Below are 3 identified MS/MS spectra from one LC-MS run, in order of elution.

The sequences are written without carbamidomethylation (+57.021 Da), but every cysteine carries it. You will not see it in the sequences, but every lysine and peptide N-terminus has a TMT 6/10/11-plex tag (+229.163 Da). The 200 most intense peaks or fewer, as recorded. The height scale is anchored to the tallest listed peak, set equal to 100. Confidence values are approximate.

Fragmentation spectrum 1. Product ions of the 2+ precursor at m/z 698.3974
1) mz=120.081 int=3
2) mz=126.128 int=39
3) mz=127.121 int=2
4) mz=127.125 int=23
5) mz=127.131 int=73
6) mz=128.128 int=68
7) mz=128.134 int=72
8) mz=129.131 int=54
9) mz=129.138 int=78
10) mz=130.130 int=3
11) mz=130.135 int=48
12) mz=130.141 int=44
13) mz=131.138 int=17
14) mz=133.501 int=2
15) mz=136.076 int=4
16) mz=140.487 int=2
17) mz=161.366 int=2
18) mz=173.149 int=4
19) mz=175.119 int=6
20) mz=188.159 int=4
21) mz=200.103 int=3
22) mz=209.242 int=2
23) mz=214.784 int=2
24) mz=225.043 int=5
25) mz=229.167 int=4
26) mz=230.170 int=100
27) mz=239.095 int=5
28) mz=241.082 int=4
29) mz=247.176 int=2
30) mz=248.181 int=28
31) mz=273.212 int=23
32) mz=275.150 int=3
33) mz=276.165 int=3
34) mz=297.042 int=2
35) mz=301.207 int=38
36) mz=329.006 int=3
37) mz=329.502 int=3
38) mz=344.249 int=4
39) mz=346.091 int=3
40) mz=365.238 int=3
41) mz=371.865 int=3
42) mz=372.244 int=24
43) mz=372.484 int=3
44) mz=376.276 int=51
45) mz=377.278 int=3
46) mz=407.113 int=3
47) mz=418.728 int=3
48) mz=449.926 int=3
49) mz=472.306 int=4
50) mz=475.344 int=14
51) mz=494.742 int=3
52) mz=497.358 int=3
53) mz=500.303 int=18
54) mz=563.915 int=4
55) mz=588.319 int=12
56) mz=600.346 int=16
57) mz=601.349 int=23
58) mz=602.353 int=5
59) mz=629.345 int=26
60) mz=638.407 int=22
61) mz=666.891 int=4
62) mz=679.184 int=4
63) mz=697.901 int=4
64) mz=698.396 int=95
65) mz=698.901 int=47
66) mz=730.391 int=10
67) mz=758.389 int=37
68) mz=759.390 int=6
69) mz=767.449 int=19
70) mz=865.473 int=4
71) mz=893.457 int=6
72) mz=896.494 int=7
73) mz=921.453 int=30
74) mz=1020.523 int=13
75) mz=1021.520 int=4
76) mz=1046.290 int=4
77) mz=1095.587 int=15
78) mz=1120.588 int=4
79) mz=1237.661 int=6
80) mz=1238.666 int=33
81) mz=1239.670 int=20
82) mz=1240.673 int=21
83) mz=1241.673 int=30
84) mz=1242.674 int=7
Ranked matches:
1) AAQEEYVK	high
Mods: only the fixed ones
Chemical formula: C57[13C]8H104N12[15N]2O19
Share of listed intensity explained: 80%
Bonds covered: 7 of 7
Organism: Homo sapiens
Stretches of unproven order: none
Ions assigned:
126.128	reporter ion
127.121	reporter ion
127.125	reporter ion
127.131	reporter ion
128.128	reporter ion
128.134	reporter ion
129.131	reporter ion
129.138	reporter ion
130.130	reporter ion
130.135	reporter ion
130.141	reporter ion
131.138	reporter ion
136.076	Imm-Y
200.103	int AQ
230.170	tag ion
273.212	a1
301.207	b1
344.249	a2
372.244	b2
376.276	y1
377.278	y1 M+1
472.306	a3
475.344	y2
500.303	b3
601.349	a4
602.353	a4 M+1
629.345	b4
638.407	y3
698.396	precursor²⁺
698.901	precursor²⁺ M+1
730.391	a5
758.389	b5
759.390	b5 M+1
767.449	y4
893.457	a6
896.494	y5
921.453	b6
1020.523	b7
1021.520	b7 M+1
1095.587	y7

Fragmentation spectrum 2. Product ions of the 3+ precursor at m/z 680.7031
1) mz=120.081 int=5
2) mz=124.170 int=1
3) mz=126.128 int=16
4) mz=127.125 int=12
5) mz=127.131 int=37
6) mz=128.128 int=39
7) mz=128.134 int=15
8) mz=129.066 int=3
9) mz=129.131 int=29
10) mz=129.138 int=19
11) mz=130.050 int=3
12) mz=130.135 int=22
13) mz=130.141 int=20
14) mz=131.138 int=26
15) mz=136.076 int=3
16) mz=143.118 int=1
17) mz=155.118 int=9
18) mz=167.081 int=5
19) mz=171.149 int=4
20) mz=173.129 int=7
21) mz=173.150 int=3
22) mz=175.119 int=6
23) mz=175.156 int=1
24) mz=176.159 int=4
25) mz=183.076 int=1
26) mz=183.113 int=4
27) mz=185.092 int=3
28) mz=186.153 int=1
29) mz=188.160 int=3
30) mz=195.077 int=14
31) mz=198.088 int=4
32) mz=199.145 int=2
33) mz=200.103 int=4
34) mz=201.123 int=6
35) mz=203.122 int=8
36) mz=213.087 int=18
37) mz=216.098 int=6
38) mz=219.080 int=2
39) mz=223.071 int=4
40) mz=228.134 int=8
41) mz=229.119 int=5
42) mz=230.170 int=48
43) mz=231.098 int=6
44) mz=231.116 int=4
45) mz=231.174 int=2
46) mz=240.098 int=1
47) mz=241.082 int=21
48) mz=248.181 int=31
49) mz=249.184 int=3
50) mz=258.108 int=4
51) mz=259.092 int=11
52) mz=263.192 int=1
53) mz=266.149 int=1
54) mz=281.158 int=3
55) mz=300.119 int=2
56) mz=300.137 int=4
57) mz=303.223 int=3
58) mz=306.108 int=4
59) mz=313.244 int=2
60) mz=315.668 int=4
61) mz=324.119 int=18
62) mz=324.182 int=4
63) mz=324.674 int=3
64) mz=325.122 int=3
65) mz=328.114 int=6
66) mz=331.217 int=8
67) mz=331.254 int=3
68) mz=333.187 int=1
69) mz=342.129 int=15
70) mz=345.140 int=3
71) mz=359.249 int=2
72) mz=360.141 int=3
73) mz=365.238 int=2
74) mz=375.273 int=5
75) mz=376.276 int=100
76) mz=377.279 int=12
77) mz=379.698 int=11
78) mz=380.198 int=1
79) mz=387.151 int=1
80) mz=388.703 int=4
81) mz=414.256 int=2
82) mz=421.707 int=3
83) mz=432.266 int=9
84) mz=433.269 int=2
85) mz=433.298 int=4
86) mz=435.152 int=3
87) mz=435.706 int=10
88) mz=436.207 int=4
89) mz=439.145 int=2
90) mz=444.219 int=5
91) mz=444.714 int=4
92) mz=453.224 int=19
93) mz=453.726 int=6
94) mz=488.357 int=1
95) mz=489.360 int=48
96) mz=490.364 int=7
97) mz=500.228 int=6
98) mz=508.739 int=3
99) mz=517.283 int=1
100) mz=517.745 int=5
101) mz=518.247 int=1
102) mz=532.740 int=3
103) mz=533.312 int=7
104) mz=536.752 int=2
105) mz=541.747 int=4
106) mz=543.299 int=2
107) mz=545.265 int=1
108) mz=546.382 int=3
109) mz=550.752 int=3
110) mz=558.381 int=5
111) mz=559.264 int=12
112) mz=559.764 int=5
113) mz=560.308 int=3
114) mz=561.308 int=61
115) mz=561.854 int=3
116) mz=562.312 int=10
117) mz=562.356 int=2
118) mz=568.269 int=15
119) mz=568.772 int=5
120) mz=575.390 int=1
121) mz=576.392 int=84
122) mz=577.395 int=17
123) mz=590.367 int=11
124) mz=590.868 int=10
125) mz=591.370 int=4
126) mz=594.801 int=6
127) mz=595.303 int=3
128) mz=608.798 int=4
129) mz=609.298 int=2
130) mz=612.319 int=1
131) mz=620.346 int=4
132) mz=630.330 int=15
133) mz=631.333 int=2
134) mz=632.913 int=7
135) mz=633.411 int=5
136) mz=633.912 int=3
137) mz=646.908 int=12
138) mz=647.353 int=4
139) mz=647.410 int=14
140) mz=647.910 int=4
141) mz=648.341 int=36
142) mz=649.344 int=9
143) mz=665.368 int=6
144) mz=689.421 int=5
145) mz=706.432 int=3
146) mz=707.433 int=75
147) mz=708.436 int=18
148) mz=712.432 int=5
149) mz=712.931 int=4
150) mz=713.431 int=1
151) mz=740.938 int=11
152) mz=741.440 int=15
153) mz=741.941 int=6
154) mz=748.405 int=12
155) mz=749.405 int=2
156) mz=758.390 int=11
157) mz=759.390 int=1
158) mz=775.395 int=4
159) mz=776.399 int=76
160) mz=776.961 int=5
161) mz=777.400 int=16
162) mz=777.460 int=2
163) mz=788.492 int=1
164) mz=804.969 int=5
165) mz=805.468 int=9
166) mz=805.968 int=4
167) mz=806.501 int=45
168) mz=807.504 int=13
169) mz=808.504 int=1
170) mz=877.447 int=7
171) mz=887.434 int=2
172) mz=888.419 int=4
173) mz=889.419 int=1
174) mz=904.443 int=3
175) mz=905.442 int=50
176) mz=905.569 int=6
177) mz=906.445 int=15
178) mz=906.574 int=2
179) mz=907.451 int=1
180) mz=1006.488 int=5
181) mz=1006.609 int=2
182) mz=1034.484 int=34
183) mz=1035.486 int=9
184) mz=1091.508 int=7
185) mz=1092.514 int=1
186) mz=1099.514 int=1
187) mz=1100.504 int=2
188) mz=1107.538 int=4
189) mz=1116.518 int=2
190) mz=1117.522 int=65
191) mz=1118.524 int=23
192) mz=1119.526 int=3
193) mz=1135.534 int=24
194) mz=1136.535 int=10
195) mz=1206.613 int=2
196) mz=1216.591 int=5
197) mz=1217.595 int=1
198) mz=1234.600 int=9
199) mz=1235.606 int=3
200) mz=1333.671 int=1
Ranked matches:
1) TTESQEETVVMSLK	high
Mods: only the fixed ones
Chemical formula: C81[13C]8H152N18[15N]2O31S
Share of listed intensity explained: 73%
Bonds covered: 13 of 13
Organism: Homo sapiens
Stretches of unproven order: none
Ions assigned:
126.128	reporter ion
127.125	reporter ion
127.131	reporter ion
128.128	reporter ion
128.134	reporter ion
129.131	reporter ion
129.138	reporter ion
130.135	reporter ion
130.141	reporter ion
131.138	reporter ion
171.149	int VV-CO
173.129	int TV-CO
183.113	int TV-H2O
198.088	int SQ-H2O
199.145	int VV
201.123	int TV
203.122	int VM-CO
213.087	int TE-H2O
216.098	int SQ
219.080	int MS
230.170	tag ion
231.098	int TE
231.116	int VM
231.174	tag ion M+1
240.098	int QE-H2O
241.082	int EE-H2O
258.108	int QE
259.092	int EE
303.223	a1
331.217	b1
342.129	int EET-H2O
345.140	int ESQ
359.249	y1-NH3
360.141	int EET
376.276	y1
377.279	y1 M+1
387.151	int QEE
414.256	b2-H2O
432.266	b2
433.269	b2 M+1
489.360	y2
490.364	y2 M+1
533.312	a3
543.299	b3-H2O
558.381	y3-H2O
561.308	b3
562.312	b3 M+1
576.392	y3
577.395	y3 M+1
620.346	a4
630.330	b4-H2O
631.333	b4-H2O M+1
648.341	b4
649.344	b4 M+1
689.421	y4-H2O
707.433	y4
708.436	y4 M+1
748.405	a5
749.405	a5 M+1
758.390	b5-H2O
759.390	b5-H2O M+1
776.399	b5
777.400	b5 M+1
788.492	y5-H2O
806.501	y5
807.504	y5 M+1
808.504	y5 M+2
877.447	a6
887.434	b6-H2O
888.419	b6-NH3
889.419	b6-NH3 M+1
905.442	b6
905.569	y6
906.445	b6 M+1
906.574	y6 M+1
907.451	b6 M+2
1006.488	a7
1006.609	y7
1034.484	b7
1035.486	b7 M+1
1107.538	a8
1117.522	b8-H2O
1118.524	b8-H2O M+1
1119.526	b8-H2O M+2
1135.534	b8
1136.535	b8 M+1
1206.613	a9
1216.591	b9-H2O
1217.595	b9-H2O M+1
1234.600	b9
1235.606	b9 M+1
1333.671	b10

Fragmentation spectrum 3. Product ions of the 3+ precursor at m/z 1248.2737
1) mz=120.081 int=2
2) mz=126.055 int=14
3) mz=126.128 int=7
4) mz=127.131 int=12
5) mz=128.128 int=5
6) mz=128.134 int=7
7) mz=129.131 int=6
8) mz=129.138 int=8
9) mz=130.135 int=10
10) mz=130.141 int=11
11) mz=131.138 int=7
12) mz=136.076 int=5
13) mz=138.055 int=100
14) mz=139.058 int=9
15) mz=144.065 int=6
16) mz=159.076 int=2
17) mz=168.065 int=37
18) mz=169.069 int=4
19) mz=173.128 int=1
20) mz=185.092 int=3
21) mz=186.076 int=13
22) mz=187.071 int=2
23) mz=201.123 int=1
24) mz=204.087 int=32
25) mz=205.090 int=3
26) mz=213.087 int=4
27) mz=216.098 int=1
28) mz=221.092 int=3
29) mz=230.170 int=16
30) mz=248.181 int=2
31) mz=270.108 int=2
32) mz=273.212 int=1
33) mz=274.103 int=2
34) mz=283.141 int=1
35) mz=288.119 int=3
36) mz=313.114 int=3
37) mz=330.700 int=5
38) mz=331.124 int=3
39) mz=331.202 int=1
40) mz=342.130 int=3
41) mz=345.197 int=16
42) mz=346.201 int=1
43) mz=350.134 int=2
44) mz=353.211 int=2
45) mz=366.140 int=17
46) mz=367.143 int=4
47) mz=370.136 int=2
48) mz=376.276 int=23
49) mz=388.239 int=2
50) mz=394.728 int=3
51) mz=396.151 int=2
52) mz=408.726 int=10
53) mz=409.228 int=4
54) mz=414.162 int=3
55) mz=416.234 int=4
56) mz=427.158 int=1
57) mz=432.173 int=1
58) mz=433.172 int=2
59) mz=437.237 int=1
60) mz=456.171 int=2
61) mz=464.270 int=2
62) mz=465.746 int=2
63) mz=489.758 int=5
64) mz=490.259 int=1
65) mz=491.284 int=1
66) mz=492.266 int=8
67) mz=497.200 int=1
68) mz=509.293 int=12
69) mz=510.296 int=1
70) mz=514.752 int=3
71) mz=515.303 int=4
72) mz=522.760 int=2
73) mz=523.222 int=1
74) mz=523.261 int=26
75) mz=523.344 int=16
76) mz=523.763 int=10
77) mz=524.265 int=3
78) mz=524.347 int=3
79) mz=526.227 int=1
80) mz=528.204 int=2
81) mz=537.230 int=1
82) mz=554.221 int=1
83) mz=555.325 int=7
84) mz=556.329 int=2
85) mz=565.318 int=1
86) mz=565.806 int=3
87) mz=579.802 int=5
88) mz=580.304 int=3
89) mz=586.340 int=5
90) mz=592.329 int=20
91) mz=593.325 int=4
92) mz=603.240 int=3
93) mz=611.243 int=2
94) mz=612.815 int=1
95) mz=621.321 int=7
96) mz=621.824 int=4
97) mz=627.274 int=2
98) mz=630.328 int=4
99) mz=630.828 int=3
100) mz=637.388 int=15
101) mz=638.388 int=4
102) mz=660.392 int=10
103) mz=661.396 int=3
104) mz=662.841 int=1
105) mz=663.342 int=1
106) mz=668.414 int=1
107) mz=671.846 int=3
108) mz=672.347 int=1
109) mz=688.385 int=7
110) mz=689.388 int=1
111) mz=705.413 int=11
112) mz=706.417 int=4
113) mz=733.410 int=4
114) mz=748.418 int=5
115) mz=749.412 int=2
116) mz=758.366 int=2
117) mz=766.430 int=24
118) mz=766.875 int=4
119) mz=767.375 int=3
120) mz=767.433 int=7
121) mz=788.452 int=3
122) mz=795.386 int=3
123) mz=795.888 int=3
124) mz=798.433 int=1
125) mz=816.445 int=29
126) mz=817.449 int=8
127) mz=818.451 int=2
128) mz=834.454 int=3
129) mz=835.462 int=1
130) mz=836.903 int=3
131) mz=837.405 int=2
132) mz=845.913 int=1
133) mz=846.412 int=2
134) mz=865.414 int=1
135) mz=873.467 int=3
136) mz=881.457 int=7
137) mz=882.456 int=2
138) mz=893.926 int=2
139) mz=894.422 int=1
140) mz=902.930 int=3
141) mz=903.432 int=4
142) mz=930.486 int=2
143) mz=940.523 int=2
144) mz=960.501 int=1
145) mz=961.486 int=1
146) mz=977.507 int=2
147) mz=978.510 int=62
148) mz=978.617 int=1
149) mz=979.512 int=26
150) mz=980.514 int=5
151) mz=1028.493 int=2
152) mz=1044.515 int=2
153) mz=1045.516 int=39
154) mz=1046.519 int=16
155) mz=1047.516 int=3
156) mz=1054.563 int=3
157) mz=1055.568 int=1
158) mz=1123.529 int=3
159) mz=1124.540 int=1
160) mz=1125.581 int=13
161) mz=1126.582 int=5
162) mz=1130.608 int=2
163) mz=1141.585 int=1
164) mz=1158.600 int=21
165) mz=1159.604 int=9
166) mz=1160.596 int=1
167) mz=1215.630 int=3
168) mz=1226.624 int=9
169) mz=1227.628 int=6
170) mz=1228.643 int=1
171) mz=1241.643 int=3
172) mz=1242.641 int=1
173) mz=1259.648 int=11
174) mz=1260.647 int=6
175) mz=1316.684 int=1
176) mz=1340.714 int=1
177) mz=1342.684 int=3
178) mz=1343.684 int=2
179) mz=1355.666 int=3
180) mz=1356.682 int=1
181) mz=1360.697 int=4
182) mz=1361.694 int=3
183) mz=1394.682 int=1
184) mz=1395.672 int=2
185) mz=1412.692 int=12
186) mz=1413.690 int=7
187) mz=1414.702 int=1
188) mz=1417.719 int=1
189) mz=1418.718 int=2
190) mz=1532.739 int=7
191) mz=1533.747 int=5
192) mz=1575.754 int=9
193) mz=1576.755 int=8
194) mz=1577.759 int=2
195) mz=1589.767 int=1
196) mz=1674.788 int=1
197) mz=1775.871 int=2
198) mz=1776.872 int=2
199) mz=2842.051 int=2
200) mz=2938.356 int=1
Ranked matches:
1) DFM(+15.99)IQGGDITTGDGTGGVSIYGETFPDENFK	fairly high
Mods: oxidation on M3
Chemical formula: C159[13C]8H250N36[15N]2O57S
Share of listed intensity explained: 50%
Bonds covered: 15 of 30
Organism: Homo sapiens
Stretches of unproven order: M3-G14, T15-V18, S19-I20
Ions assigned:
120.081	Imm-F
126.128	reporter ion
127.131	reporter ion
128.128	reporter ion
128.134	reporter ion
129.131	reporter ion
129.138	reporter ion
130.135	reporter ion
130.141	reporter ion
131.138	reporter ion
136.076	Imm-Y
216.098	int GTG
230.170	tag ion
270.108	int GET-H2O
274.103	int TGD
288.119	int GET
331.124	int TGDG
342.130	int PDE
345.197	b1
346.201	b1 M+1
350.134	int YGE
376.276	y1
456.171	int PDEN
464.270	a2
489.758	y6²⁺
490.259	y6²⁺ M+1
492.266	b2
523.344	y2
524.347	y2 M+1
603.240	int PDENF
637.388	y3
638.388	y3 M+1
688.385	b4-CH4SO
689.388	b4-CH4SO M+1
748.418	y4-H2O
766.430	y4
767.433	y4 M+1
816.445	b5-CH4SO
817.449	b5-CH4SO M+1
818.451	b5-CH4SO M+2
873.467	b6-CH4SO
881.457	y5
882.456	y5 M+1
930.486	b7-CH4SO
960.501	y6-H2O
961.486	y6-NH3
978.510	y6
979.512	y6 M+1
980.514	y6 M+2
1045.516	y17²⁺
1125.581	y7
1126.582	y7 M+1
1158.600	b9-CH4SO
1159.604	b9-CH4SO M+1
1226.624	y8
1227.628	y8 M+1
1259.648	b10-CH4SO
1260.647	b10-CH4SO M+1
1355.666	y9
1360.697	b11-CH4SO
1361.694	b11-CH4SO M+1
1394.682	y10-H2O
1395.672	y10-NH3
1412.692	y10
1413.690	y10 M+1
1414.702	y10 M+2
1417.719	b12-CH4SO
1418.718	b12-CH4SO M+1
1532.739	b13-CH4SO
1533.747	b13-CH4SO M+1
1575.754	y11
1576.755	y11 M+1
1577.759	y11 M+2
1589.767	b14-CH4SO
1775.871	y13
1776.872	y13 M+1

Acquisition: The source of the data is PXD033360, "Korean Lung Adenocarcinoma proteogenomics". Sample source (organism): Homo sapiens. The sample: material: lung tissue; clinical group: never-smoker lung adenocarcinoma without EGFR or ALK alteration; extract: tryptic peptides, high-pH reversed-phase fraction, global proteome; fraction: 6. The protease here was trypsin. Fragmentation was carried out by HCD, with Q Exactive as the instrument.